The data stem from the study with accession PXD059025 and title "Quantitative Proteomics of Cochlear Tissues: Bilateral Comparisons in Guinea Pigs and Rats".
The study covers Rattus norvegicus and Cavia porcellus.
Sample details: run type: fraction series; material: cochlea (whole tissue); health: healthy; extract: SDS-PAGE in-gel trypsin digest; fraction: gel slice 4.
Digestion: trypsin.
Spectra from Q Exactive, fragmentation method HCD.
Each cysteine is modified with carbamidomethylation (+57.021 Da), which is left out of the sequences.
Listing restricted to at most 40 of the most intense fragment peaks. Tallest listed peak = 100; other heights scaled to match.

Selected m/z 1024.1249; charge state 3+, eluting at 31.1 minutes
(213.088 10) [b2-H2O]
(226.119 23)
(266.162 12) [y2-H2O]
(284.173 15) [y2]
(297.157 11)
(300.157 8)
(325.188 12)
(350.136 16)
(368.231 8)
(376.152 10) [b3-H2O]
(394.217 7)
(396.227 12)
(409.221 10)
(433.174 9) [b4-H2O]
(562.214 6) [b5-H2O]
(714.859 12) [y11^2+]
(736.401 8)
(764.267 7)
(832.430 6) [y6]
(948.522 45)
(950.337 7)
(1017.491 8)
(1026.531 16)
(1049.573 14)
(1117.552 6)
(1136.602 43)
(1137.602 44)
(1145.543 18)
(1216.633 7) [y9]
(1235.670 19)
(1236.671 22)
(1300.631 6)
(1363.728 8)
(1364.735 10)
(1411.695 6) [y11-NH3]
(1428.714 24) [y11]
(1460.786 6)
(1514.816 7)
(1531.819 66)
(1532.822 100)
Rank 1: ETYGELADCCAKEDPDRVECFLQHK
Reliability: weak
Neutral mass: 3069.353 Da